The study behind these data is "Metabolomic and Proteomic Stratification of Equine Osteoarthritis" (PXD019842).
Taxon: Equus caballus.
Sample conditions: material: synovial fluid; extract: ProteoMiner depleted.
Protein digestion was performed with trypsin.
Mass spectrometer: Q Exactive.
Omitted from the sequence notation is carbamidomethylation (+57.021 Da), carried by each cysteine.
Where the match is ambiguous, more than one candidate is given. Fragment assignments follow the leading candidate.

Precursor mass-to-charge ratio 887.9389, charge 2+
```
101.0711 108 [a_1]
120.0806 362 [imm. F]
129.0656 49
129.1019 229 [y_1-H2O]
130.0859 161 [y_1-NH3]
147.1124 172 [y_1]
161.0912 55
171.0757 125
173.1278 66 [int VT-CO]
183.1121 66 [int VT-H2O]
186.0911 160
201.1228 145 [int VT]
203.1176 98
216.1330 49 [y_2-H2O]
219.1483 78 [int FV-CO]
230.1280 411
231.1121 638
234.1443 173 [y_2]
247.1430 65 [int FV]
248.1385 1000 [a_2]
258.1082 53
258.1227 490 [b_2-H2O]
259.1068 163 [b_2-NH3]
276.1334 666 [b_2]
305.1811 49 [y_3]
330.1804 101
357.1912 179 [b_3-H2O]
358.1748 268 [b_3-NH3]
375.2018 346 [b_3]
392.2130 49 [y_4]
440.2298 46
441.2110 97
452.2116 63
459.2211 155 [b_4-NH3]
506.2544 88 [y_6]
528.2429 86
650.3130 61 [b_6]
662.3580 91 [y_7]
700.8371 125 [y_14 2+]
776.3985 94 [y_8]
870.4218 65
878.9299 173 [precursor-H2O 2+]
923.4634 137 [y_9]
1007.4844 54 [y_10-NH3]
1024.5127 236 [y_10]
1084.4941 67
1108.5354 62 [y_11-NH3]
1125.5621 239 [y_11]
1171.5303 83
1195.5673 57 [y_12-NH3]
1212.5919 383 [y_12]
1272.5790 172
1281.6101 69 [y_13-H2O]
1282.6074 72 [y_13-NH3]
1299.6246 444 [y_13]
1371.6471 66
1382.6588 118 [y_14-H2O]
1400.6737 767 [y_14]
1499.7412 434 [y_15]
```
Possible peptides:
1. QFVTSSTTFNRGGSASK: firm
Mods: none
Elemental formula: C75H119N23O27
Theoretical neutral mass: 1773.8646 Da
Matched intensity: 78%
Cleavages seen: 14 of 16
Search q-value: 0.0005
Precursor neutral mass: 1773.863 Da